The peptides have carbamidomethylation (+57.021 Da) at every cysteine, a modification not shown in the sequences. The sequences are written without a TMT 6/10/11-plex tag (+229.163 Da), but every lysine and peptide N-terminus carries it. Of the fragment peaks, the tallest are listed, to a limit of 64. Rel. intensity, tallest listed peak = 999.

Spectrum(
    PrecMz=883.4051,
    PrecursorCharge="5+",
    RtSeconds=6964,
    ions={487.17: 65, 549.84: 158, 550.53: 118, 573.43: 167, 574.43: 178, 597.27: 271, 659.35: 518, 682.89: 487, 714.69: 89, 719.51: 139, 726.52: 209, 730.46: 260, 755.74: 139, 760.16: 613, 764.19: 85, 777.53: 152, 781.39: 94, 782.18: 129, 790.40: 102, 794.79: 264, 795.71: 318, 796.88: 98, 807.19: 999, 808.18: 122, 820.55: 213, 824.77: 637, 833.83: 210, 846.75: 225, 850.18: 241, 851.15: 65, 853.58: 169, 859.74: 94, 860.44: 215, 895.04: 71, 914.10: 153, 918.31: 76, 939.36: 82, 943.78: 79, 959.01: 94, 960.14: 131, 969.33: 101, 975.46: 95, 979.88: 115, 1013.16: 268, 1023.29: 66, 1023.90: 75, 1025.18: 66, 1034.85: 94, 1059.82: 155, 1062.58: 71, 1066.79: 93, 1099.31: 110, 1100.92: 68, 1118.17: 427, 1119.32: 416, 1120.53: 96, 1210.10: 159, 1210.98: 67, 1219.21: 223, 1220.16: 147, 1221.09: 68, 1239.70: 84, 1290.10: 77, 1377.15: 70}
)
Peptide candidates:
- NPHVQQAAQNAAMGAAQGAMNQPQTQYSATPNYTYSNEM - 90%
Modified residues: only the fixed ones | Calculated monoisotopic mass: 4411.9848 Da | Share of listed intensity explained: 20% | Neutral mass: 4411.989 Da | Residues the ladder does not order: N1-A12, A15-A19, M20-Q22, P23-T30, P31-M39
Fragment annotation: 1118.17 is y9, 730.46 is b12^2+, 795.71 is b13^2+, 824.77 is b14^2+, 1023.90 is b19^2+, 1210.10 is b22^2+, 659.35 is b10^2+ or b4-H2O

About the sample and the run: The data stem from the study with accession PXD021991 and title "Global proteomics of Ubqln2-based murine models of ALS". Species in the dataset: Homo sapiens and Mus musculus. Sample conditions: material: hippocampus; tmt channels: Ubqln2 knockout and wild type littermates mixed; method: TMT10-plex SPS-MS3, Orbitrap Fusion; fraction: 5. The digestion used trypsin. The method of fragmentation was CID. Fragment masses are of low resolution, good to about 0.5 m/z.